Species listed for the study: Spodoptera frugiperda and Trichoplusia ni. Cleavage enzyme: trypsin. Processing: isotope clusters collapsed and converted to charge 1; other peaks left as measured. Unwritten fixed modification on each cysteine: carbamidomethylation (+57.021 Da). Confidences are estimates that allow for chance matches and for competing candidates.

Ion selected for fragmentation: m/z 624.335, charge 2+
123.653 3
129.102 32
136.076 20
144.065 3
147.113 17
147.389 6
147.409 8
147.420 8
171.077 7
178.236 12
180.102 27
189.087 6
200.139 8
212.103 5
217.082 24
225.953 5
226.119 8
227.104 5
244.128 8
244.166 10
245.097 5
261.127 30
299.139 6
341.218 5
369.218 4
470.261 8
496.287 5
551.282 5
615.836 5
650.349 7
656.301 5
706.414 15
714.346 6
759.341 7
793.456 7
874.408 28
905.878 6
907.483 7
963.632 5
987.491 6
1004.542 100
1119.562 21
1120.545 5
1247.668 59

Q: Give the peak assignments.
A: 147.113 = y1 +K | 706.414 = y6 | 793.456 = y7 +S | 907.483 = y8 +N | 1004.542 = y9 +P | 1119.562 = y10 +D | 244.128 = b2 +KD | 551.282 = b10++ | 129.102 = y1-H2O | 226.119 = b2-H2O | 227.104 = b2-NH3 | 1247.668 = precursor | 136.076 = immonium Y

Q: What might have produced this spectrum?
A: KDPNSPLYSVK
Estimated probability: 0.99

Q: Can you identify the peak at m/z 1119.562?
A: m/z: 1119.562 | Ion: y10 | Description: the last 10 residues (DPNSPLYSVK), charge 1+

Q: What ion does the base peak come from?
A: That's y9 at m/z 1004.542, in other words the last 9 residues (PNSPLYSVK), charge 1+.

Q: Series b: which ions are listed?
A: b2 and b10.